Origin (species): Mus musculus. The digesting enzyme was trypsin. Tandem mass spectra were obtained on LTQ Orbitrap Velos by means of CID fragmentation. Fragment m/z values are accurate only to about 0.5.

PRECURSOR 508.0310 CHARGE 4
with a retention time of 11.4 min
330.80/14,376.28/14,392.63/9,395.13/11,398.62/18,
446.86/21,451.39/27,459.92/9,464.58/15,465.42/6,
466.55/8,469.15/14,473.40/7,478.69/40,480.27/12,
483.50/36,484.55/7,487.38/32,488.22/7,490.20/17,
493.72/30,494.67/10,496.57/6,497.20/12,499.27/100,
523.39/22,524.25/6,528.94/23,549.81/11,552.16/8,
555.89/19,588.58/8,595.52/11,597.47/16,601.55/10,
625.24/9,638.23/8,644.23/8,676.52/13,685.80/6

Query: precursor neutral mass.
Mass (neutral) 2028.095 Da, computed as (m/z − 1.00728) × 4.

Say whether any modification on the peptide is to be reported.
Yes. Present: a TMT 6/10/11-plex tag on K17.

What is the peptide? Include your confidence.
VGAHTLGTVHTHSAHFK[+229.1629]
Confidence: 0.99

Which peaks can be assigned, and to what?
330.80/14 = unassigned,376.28/14 = y1,392.63/9 = unassigned,395.13/11 = unassigned,398.62/18 = unassigned,
446.86/21 = unassigned,451.39/27 = unassigned,459.92/9 = unassigned,464.58/15 = unassigned,465.42/6 = unassigned,
466.55/8 = unassigned,469.15/14 = unassigned,473.40/7 = unassigned,478.69/40 = unassigned,480.27/12 = unassigned,
483.50/36 = unassigned,484.55/7 = unassigned,487.38/32 = b10++,488.22/7 = unassigned,490.20/17 = unassigned,
493.72/30 = unassigned,494.67/10 = unassigned,496.57/6 = unassigned,497.20/12 = unassigned,499.27/100 = unassigned,
523.39/22 = y2,524.25/6 = y2 iso1,528.94/23 = b11-H2O++ or y7++,549.81/11 = unassigned,552.16/8 = unassigned,
555.89/19 = unassigned,588.58/8 = unassigned,595.52/11 = unassigned,597.47/16 = y8++ or b12-H2O++,601.55/10 = unassigned,
625.24/9 = unassigned,638.23/8 = unassigned,644.23/8 = y16+++,676.52/13 = unassigned,685.80/6 = unassigned

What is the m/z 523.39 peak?
Peak m/z 523.39 -> y2: the last 2 residues (FK), charge 1+.

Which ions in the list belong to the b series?
b10.